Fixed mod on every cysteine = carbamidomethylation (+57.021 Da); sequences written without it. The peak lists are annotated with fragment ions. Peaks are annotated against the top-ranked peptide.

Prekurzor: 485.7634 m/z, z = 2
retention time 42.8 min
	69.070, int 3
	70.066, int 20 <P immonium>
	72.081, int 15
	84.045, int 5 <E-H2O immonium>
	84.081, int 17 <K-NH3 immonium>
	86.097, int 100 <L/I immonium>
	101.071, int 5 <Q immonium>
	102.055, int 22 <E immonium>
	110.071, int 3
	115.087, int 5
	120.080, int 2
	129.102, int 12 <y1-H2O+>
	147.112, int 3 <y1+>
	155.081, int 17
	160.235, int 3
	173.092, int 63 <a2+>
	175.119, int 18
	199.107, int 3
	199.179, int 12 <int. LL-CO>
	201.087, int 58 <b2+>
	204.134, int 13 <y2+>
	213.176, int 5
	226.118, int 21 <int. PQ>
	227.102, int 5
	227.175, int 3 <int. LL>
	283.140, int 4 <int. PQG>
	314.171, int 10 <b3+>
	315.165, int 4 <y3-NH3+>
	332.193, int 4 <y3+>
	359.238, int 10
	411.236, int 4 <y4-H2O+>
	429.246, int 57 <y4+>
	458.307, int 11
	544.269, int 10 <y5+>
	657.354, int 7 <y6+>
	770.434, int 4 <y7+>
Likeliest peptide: AELLDPQGK
ID confidence: 99%
Modifications: none; Molecular formula: C42H71N11O15; Calculated mass: 969.5131 Da; Intensity explained: 82%; Backbone bonds with an ion: 7 of 8; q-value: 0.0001

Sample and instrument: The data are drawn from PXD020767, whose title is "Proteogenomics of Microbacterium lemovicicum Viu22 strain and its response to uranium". Material from Microbacterium sp. LEw-1055 was analysed. Recorded for this sample: strain: Viu22. Enzyme used for proteolysis: trypsin. Recorded on Q Exactive HF.